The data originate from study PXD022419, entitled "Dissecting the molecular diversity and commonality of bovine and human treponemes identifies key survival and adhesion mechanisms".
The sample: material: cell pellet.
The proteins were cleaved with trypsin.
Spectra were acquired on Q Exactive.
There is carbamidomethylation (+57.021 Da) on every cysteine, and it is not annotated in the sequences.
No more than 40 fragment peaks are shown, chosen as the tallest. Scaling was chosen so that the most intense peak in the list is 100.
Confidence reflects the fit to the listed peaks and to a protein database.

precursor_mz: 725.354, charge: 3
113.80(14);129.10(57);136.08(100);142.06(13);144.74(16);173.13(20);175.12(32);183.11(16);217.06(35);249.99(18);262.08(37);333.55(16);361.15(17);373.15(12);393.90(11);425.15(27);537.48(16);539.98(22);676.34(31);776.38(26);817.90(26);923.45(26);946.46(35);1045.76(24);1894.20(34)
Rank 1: M[Oxidation]NYVVTVNGEKYEVEVER 90%
Theoretical neutral mass: 2173.0361 Da | Bond coverage: 6 of 17 | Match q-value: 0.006 | Source protein: Lipoyl-binding domain-containing protein (HMPREF9195_01429, A0AA87NQK2) | Protein positions: 1-18
Assignments: Y immonium = 136.08; y1 = 175.12; b2 = 262.08; b3-CH4SO = 361.15; b3 = 425.15; y11++ = 676.34; y13++ = 776.38; y7 = 923.45